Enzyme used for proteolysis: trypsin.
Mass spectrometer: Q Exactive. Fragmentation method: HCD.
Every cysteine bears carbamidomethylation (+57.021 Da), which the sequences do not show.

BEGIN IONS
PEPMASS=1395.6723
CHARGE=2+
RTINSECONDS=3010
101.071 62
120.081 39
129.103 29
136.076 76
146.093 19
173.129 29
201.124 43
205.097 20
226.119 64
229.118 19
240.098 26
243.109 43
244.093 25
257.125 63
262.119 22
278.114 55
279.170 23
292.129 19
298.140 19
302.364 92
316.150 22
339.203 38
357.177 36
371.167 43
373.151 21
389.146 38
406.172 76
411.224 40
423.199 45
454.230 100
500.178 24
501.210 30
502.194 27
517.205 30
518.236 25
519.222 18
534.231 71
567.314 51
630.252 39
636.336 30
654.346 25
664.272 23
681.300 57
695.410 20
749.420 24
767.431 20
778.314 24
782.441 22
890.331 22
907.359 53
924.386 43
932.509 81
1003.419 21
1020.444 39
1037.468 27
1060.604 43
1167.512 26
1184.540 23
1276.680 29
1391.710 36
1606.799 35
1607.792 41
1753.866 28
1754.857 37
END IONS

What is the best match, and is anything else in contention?
1. YNQQFNELFSQDSEKPQLDLSIF - 99%

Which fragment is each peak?
279.170 is y2, 932.509 is y8, 1060.604 is y9, 1276.680 is y11, 1391.710 is y12, 1606.799 is y14, 1753.866 is y15, 278.114 is b2, 406.172 is b3, 534.231 is b4, 681.300 is b5, 924.386 is b7, 1037.468 is b8, 1184.540 is b9, 389.146 is b3-NH3, 517.205 is b4-NH3, 664.272 is b5-NH3, 778.314 is b6-NH3, 907.359 is b7-NH3, 1020.444 is b8-NH3, 1167.512 is b9-NH3, 173.129 is internal LS-CO, 201.124 is internal LS, 226.119 is internal PQ, 229.118 is internal LD, 243.109 is internal NQ, 244.093 is internal NE, 257.125 is internal QQ, 262.119 is internal FN, 298.140 is internal DLS-H2O, 316.150 is internal DLS, 339.203 is internal PQL, 357.177 is internal NEL, 371.167 is internal NQQ, 454.230 is internal PQLD, 518.236 is internal NQQF, 519.222 is internal QFNE, 567.314 is internal PQLDL, 654.346 is internal PQLDLS, 101.071 is imm Q, 120.081 is imm F, 136.076 is imm Y, 1607.792 is y14 isotope, 1754.857 is y15 isotope

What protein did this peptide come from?
DUF945 domain-containing protein (JBK99_07375, A0A4V4P5E0), residues 133 to 155 (shared; other genes: 4).

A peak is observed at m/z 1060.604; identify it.
For m/z 1060.604, the assignment is y9: the last 9 residues (KPQLDLSIF), charge 1+.

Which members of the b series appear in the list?
b2, b3, b4, b5, b7, b8 and b9.

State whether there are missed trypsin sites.
Zero.